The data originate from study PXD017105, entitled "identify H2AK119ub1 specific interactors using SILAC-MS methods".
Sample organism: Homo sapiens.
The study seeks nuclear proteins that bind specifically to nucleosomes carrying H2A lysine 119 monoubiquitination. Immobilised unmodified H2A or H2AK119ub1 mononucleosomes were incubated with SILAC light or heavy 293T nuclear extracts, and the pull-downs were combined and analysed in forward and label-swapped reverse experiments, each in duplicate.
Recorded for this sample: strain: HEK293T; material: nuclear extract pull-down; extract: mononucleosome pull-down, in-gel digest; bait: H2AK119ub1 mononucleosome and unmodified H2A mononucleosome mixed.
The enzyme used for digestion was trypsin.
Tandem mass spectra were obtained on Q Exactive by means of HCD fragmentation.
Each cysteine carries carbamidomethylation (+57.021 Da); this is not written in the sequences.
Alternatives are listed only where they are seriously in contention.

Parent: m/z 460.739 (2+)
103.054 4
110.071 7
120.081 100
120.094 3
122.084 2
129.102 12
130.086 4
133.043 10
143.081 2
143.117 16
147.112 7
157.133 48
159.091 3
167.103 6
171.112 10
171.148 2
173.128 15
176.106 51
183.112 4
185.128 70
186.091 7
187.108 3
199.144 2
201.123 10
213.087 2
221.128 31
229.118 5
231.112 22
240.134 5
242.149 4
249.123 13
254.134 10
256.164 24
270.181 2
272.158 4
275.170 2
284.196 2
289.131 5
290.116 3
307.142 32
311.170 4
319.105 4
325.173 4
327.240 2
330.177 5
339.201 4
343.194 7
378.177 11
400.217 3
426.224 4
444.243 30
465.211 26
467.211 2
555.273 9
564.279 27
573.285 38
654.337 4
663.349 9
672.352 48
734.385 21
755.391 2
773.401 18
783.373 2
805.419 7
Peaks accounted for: y1 +R(+10.01) (185.128), y2 +S (272.158), y3 +A (343.194), y4 +T (444.243), y5 +E (573.285), y6 +V (672.352), y7 +T (773.401), b2 +FT (249.123), y5-H2O (555.273), y6-H2O (654.337), y7-H2O (755.391), b2-H2O (231.112), b3-H2O (330.177), a2 (221.128), int(TV-CO) (173.128), int(TV-H2O) (183.112), int(TV) (201.123), int(VE) (229.118), F immonium (120.081)
What it could be:
- FTVETASR(+10.01), high, 99%
Monoisotopic mass: 919.4639 Da
Explained intensity: 51%
Backbone bonds with an ion: 7 of 7
Protein match: DNA topoisomerase 2-alpha (TOP2A, P11388)
Protein's organism: Homo sapiens
Precursor neutral mass: 919.463 Da
Order not fixed by the main ion series: none